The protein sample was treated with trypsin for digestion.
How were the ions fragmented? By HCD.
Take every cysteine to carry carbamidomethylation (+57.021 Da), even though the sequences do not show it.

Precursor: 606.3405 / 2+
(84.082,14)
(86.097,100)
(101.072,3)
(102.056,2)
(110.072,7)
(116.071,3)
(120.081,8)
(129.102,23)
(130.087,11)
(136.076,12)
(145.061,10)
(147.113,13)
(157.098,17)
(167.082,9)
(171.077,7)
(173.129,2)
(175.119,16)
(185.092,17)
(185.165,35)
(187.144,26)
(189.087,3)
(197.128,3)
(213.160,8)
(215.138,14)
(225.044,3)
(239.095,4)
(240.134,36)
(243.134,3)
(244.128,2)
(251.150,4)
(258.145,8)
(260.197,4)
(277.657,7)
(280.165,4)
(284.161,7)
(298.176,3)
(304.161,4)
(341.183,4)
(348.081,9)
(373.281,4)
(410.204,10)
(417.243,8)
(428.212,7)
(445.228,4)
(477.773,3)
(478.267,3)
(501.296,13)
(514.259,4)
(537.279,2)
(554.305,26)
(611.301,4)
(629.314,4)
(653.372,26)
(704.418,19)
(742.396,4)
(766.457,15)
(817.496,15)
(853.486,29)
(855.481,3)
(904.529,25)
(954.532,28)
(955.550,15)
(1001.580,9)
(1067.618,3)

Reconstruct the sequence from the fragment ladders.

The precursor ion (m/z 606.3405, charge 2+) has a neutral mass of 1210.666 Da.

y series (read from the C-terminus; start 19.018, water plus a proton):
y1 175.119: +156.101 = R
y2 304.161: +129.042 = E
y3 417.243: +113.082 = L/I
y4 554.305: +137.062 = H
y5 653.372: +99.067 = V
y6 766.457: +113.085 = L/I
y7 853.486: +87.029 = S
y8 954.532: +101.046 = T
y9 1067.618: +113.086 = L/I
From the last y ion to the whole peptide (MH+): 144.06 = perhaps G + S (order unknown)

From a start of one proton (1.007), the b ions read from the N-terminal end:
b? 145.061: +144.054 = perhaps G + S (order unknown)
b? 258.145: +113.084 = L/I

Putting the steps together: {144.054}LTSLVHLER. This is not a full sequence. L = Leu or Ile.

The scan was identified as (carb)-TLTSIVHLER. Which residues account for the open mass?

(carb)-T accounts for the 144.054 gap (calc. 144.053).
Its calculated mass is 1210.667 Da, and the precursor gives 1210.666.

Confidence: 99%
Assignments: imm(L/I) at 86.10, b2-H2O at 240.13, int(IV-CO) at 185.17, y7 at 853.49, y8 at 954.53, y4 at 554.31, y5 at 653.37, int(LT-CO) at 187.14, y1 at 175.12, y6 at 766.46, int(LT) at 215.14, b1 at 145.06, int(IV) at 213.16, y3 at 417.24, b2 at 258.15, int(TS-H2O) at 171.08, imm(H) at 110.07, b4-H2O at 428.21, b3-H2O at 341.18, y2 at 304.16, int(HL) at 251.15, int(LE) at 243.13, int(LT-H2O) at 197.13, y8^2 at 477.77, int(TS) at 189.09, y9 at 1067.62, y4-NH3 at 537.28, imm(E) at 102.06